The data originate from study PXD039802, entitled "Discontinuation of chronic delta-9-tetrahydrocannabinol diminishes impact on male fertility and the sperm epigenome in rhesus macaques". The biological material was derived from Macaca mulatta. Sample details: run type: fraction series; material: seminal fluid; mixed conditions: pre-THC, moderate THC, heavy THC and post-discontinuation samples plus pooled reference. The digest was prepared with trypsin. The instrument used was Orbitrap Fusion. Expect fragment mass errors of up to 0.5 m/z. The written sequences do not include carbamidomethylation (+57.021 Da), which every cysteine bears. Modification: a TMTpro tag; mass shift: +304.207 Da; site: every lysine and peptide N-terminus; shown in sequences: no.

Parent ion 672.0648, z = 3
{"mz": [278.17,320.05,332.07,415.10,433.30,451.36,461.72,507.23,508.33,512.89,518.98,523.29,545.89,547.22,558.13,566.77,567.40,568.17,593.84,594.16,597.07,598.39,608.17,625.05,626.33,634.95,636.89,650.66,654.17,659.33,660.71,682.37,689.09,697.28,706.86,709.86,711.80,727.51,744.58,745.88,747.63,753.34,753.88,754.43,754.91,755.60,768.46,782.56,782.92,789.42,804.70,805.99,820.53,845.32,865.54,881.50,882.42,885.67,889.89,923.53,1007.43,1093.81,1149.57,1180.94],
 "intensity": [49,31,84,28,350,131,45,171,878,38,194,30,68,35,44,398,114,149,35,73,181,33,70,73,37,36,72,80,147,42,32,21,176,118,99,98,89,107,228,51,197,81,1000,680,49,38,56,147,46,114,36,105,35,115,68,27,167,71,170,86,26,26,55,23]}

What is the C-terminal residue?
Residue: lysine (K).

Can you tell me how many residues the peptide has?
A total of 11 residues.

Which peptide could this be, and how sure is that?
QIYRIDHYLGK - probable

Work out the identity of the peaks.
y(1) (451.36), y(2) (508.33), y(6)^2 (518.98), b(8)^2 (697.28), b(9)^2 (753.88), b(10)^2 or y(10)-H2O^2 (782.56), b(4) (865.54), b(6) (1093.81), y(7) (1149.57)

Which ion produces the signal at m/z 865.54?
The identity of the m/z 865.54 peak is b(4): the first 4 residues (QIYR), charge 1+.